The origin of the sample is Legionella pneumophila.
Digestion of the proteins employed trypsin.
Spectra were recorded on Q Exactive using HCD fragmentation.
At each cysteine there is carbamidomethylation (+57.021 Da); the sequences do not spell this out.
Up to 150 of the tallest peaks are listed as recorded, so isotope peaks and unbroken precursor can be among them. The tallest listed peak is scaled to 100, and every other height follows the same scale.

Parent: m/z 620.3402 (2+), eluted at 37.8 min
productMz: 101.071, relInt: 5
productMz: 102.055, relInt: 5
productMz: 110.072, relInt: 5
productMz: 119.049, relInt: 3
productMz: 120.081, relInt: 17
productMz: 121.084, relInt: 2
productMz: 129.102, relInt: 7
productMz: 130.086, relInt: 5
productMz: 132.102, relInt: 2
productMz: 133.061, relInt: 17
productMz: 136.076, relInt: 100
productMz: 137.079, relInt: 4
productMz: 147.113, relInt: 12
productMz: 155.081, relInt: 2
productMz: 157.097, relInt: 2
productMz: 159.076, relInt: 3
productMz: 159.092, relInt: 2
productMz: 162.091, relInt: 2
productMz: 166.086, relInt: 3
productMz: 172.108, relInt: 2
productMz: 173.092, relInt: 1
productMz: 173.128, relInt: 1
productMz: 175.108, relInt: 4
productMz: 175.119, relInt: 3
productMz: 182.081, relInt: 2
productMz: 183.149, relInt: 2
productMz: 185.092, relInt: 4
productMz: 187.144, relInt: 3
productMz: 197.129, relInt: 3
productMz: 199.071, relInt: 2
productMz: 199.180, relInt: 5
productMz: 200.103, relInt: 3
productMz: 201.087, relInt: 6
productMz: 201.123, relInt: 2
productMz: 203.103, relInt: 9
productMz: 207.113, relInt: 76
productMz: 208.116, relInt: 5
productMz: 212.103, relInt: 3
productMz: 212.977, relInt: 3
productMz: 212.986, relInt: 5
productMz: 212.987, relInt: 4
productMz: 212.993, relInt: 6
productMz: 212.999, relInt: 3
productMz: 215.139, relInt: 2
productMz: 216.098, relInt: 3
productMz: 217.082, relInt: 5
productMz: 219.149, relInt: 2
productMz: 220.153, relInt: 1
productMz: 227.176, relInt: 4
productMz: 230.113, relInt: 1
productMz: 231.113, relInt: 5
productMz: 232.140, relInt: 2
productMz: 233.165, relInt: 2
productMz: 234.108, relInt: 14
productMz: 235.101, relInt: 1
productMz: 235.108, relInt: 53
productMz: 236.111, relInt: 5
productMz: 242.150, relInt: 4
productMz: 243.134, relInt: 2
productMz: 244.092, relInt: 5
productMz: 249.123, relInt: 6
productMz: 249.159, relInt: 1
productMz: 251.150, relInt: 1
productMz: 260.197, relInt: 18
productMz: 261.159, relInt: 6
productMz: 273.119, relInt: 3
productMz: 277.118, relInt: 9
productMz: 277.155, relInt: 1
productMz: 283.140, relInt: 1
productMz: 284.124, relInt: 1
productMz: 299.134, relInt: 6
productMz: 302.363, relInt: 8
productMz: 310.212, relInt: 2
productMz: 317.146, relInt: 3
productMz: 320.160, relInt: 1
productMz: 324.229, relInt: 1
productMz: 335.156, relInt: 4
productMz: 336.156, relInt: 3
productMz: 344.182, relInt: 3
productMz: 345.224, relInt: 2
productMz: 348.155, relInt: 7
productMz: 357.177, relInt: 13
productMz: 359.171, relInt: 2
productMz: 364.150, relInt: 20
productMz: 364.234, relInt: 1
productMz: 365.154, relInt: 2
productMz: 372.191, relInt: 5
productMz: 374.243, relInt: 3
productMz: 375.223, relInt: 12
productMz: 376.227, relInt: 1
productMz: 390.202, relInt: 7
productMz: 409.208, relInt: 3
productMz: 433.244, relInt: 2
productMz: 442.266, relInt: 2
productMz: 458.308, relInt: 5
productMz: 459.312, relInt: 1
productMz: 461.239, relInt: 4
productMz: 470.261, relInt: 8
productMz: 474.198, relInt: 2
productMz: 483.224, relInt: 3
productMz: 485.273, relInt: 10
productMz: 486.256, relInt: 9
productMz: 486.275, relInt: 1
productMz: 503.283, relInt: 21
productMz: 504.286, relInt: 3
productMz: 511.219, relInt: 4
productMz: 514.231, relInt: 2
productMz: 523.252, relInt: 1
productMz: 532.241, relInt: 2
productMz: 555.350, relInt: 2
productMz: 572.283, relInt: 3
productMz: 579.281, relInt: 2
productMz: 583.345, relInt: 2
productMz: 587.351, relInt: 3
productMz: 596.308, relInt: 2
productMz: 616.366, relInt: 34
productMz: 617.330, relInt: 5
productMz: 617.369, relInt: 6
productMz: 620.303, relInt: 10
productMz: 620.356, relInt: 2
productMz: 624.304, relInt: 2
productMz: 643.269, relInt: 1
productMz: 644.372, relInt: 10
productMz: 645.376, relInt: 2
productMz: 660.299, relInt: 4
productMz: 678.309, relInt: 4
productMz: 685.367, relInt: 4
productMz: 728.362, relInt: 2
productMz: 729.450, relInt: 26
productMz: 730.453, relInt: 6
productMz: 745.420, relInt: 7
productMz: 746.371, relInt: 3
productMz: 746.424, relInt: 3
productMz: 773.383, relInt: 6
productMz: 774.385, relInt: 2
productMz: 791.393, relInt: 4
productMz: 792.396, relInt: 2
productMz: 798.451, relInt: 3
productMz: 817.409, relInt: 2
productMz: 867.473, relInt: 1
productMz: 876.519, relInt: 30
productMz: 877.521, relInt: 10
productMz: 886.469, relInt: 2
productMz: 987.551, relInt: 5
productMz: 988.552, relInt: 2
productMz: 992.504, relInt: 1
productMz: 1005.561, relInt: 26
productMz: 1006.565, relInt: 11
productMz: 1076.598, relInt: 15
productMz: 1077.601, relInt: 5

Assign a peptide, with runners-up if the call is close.
YAEFLIQDIK [strong, 90%]

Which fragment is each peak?
imm Q 101.07
imm E 102.06
imm F 120.08
imm F isotope 121.08
y1-H2O 129.10
y1-NH3 130.09
imm Y 136.08
imm Y isotope 137.08
y1 147.11
int. AE-CO 173.09
int. LI-CO 199.18
int. AE 201.09
a2 207.11
a2 isotope 208.12
int. QD-CO 216.10
int. LI 227.18
int. FL-CO 233.17
b2 235.11
b2 isotope 236.11
int. IQ 242.15
int. QD 244.09
int. EF-CO 249.12
y2 260.20
int. FL 261.16
int. EF 277.12
int. AEF 348.16
int. IQD 357.18
b3 364.15
b3 isotope 365.15
int. EFL-H2O 372.19
int. FLI 374.24
y3 375.22
y3 isotope 376.23
int. EFL 390.20
int. AEFL 461.24
int. LIQD 470.26
a4 483.22
y4-H2O 485.27
y4-NH3 486.26
y4-H2O isotope 486.28
y4 503.28
y4 isotope 504.29
b4 511.22
a5 596.31
y5 616.37
y5 isotope 617.37
b5 624.30
y6 729.45
y6 isotope 730.45
y7 876.52
y7 isotope 877.52
y8-H2O 987.55
y8-H2O isotope 988.55
y8 1005.56
y8 isotope 1006.57
y9 1076.60
y9 isotope 1077.60

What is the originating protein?
Small ribosomal subunit protein uS3 (rpsC, Q5ZYN7), residues 28 to 37.